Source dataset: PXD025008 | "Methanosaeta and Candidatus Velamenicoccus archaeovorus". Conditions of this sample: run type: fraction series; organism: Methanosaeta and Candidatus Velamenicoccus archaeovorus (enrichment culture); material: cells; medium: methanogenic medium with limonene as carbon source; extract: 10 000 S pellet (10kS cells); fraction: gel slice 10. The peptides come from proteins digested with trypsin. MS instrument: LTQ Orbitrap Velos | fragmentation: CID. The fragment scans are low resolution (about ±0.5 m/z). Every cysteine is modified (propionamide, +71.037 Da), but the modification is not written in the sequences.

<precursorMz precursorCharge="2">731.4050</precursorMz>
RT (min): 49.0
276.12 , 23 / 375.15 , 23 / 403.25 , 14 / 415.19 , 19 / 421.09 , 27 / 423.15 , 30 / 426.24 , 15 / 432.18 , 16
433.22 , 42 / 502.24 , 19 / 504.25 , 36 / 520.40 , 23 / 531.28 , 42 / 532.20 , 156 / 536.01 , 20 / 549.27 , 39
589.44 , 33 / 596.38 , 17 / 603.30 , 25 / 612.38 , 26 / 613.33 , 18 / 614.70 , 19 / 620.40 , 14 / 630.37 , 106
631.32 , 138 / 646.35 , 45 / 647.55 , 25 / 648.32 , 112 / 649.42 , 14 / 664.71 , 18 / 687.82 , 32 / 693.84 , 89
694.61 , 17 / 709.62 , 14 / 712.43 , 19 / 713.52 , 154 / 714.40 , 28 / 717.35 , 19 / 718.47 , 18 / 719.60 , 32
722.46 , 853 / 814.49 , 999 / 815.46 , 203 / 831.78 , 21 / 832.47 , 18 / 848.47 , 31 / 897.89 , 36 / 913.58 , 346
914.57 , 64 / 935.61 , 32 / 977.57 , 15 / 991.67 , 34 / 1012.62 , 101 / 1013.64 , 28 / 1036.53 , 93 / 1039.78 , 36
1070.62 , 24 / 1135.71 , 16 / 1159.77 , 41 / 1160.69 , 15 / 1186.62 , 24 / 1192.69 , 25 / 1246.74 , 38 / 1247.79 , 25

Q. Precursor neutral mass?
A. Evaluating 2 × (m/z − 1.00728) gives 1460.795 Da.

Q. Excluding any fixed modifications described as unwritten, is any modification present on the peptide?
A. No, none to report.

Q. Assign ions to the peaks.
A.
y2: 276.12
y3: 375.15
b4-NH3: 433.22
b5-H2O: 531.28
b5-NH3: 532.20
b5: 549.27
y5: 589.44
b6-H2O: 630.37
b6-NH3: 631.32
b6: 648.32
b6 M+1: 649.42
parent-H2O++: 722.46
y7: 814.49
y7 M+1: 815.46
y8: 913.58
y8 M+1: 914.57
y9: 1012.62
y9 M+1: 1013.64
b10-NH3: 1070.62
y10: 1159.77
y10 M+1: 1160.69
b11: 1186.62
y11: 1246.74
y11 M+1: 1247.79

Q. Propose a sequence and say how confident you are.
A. QSSFVVPQTLVTR 0.99

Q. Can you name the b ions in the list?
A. b5, b6 and b11.

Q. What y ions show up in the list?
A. y2, y3, y5, y7, y8, y9, y10 and y11.

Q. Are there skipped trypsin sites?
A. Missed sites: 0.

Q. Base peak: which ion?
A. m/z 814.49, ion y7, the last 7 residues (PQTLVTR), charge 1+.